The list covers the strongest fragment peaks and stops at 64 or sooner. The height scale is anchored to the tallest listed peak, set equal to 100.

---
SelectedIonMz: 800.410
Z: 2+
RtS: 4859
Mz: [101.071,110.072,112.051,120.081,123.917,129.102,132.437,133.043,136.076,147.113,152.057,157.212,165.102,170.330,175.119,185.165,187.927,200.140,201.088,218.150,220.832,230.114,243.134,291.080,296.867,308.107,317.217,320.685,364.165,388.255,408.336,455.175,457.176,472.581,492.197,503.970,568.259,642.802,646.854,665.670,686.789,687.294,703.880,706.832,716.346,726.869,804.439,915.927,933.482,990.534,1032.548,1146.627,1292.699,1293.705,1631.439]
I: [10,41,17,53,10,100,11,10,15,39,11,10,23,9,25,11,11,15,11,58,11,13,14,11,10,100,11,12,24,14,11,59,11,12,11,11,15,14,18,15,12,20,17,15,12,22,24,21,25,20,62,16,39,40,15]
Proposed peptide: FC(+57.02)FLVEKQC(+57.02)AVAK (good)
Modified residues: carbamidomethylation on C2 and carbamidomethylation on C9
Elemental formula: C72H114N18O19S2
Theoretical neutral mass: 1598.7949 Da
Matched intensity: 57%
Source protein: BAR/IMD domain-containing adapter protein 2 (BAIAP2, Q9UQB8)
Position in protein: 194-206
Species: Homo sapiens
Precursor neutral mass: 1598.805 Da
Residues the ladder does not order: K7-C9
Fragment ions: 101.071 = Q immonium, 120.081 = F immonium, 129.102 = y1-H2O, 133.043 = C(cam) immonium, 147.113 = y1, 200.140 = y2-H2O, 218.150 = y2, 308.107 = b2, 317.217 = y3, 388.255 = y4, 455.175 = b3, 568.259 = b4, 646.854 = y11^2+, 726.869 = y12^2+, 804.439 = y7, 933.482 = y8, 1032.548 = y9, 1292.699 = y11, 1293.705 = y11 M+1

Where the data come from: Taxon: Homo sapiens. Conditions of this sample: strain: K562; material: cytoplasmic fraction; extract: total protein; method: nanoLC-MS/MS Q Exactive Plus, data-dependent. The enzyme used for digestion was trypsin. Fragmented using HCD.